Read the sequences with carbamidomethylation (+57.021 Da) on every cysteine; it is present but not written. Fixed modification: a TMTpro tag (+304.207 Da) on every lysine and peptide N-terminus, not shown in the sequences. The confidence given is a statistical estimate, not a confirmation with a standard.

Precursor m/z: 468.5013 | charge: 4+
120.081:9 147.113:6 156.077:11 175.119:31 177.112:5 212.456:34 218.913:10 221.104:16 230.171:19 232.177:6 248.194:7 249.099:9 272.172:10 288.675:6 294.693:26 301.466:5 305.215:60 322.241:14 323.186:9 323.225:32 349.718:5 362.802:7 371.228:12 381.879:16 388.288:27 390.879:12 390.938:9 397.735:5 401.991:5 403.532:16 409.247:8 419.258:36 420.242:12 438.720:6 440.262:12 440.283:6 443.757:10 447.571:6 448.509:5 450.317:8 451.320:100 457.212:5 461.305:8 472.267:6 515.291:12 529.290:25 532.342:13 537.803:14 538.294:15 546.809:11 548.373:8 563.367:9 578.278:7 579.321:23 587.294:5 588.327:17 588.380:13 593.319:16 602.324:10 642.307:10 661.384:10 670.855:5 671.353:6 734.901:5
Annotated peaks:
y_1: 451.32
y_2: 588.38
y_2++: 294.69
b_1: 419.26
b_2: 532.34
b_3: 661.38
b_4++: 409.25
b_7++: 578.28
b_8++: 642.31
b_5-H3PO4++: 443.76
b_6-H3PO4++: 472.27
b_7-H3PO4++: 529.29
b_8-H3PO4++: 593.32
intact tag: 305.22
Candidate peptides: {"NLERS(ph)GNQHK": 0.99}
Modified residues: phosphorylation on S5; Elemental formula: C63[13C]14H130N21[15N]4O26P; Precursor error: +2.8 ppm; Explained intensity: 38%; Backbone bonds with an ion: 7 of 9; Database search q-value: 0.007; Observed mass: 1869.976 Da

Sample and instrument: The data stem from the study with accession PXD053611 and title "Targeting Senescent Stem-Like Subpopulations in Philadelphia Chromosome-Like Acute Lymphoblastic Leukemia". Sampled organism(s): Mus musculus. Cells were lysed, digested, desalted and labelled with TMT16, then pooled. The pool was separated by high-pH HPLC into 40 fractions concatenated to 20. Phosphopeptides were enriched with TiO2 and analysed on a Q Exactive HF. enzyme=trypsin. MS/MS on Q Exactive HF, fragmentation by HCD.